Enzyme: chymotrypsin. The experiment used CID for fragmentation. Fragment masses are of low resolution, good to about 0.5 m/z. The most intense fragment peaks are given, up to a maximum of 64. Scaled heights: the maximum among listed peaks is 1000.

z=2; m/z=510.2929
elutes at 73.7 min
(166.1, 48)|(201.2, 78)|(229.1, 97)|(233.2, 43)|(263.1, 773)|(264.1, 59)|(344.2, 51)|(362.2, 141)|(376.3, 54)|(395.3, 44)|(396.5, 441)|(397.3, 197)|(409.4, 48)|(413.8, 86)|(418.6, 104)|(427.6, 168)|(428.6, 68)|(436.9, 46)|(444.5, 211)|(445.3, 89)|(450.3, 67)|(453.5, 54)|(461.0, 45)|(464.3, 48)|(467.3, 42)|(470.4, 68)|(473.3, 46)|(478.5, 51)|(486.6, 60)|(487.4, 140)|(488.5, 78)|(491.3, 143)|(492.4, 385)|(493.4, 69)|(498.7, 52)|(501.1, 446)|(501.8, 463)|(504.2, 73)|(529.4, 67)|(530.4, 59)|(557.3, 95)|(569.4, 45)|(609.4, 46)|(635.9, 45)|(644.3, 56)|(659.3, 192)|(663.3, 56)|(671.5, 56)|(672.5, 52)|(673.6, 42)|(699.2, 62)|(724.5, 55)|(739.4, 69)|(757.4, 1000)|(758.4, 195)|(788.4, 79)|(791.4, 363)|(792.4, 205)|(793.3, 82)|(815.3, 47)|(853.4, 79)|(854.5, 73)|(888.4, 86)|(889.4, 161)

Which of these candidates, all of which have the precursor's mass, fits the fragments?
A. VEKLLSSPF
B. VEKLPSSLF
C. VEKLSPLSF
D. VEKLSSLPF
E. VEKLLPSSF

(D)
Matched b and y ions by option: 12 for A, 10 for B, 10 for C, 14 for D and 10 for E.

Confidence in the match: secure, 99%
What each peak is:
757.4 → b7+
263.1 → y2+
501.1 → parent-H2O++
396.5 → y7++
791.4 → y7+
792.4 → y7+ iso1
758.4 → b7+ iso1
229.1 → b2+
557.3 → b5+
201.2 → a2+
854.5 → b8+
739.4 → b7-H2O+
470.4 → b4+
529.4 → a5+
644.3 → b6+
663.3 → y6+
376.3 → y3+
166.1 → y1+